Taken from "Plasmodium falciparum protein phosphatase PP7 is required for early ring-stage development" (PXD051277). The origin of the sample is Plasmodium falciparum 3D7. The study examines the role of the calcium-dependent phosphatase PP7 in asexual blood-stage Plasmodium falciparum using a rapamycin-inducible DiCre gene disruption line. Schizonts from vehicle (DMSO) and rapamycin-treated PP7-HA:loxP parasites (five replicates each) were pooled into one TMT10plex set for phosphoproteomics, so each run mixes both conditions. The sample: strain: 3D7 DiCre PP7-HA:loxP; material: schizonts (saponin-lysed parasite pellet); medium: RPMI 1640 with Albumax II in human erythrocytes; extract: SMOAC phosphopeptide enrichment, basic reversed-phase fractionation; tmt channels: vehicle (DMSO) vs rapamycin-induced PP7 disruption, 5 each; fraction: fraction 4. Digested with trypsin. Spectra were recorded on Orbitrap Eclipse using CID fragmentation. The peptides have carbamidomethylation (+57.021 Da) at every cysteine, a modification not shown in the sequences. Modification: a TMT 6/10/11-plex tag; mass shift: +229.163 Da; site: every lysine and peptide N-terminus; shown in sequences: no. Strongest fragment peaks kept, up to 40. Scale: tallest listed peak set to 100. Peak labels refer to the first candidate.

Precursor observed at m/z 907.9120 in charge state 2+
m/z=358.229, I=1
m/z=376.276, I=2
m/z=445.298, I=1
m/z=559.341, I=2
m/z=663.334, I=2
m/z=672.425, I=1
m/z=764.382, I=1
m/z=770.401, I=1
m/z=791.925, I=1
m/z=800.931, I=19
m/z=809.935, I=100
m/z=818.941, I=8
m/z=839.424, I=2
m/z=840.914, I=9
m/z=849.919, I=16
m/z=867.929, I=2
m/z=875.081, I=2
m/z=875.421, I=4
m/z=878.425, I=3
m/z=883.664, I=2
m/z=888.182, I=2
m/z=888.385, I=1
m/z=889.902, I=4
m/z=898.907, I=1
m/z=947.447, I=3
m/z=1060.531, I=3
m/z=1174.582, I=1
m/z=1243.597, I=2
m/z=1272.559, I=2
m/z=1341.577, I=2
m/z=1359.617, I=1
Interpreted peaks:
| m/z | ion |
|---|---|
| 358.229 | b1 |
| 376.276 | y1 |
| 445.298 | y2-H3PO4 |
| 559.341 | y3-H3PO4 |
| 663.334 | b4 |
| 672.425 | y4-H3PO4 |
| 764.382 | b5 |
| 770.401 | y4 |
| 839.424 | y5-H3PO4 |
| 878.425 | b6 |
| 898.907 | prec-H2O++ |
| 947.447 | b7-H3PO4 |
| 1060.531 | b8-H3PO4 |
| 1174.582 | b9-H3PO4 |
| 1272.559 | b9 |
| 1341.577 | b10-H3PO4 |
| 1359.617 | y10-H3PO4 |
Best hit: QSSMTNS(+79.97)INS(+79.97)K (90%)
Elemental formula: C62[13C]8H123N17[15N]2O30P2S
Precursor mass error: +0.3 ppm
Bonds covered: 7 of 10
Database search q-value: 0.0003
From protein: Uncharacterized protein (PF3D7_0822900, Q8IB63)
Position in protein: 985-995
Organism: Plasmodium falciparum
Neutral mass: 1813.809 Da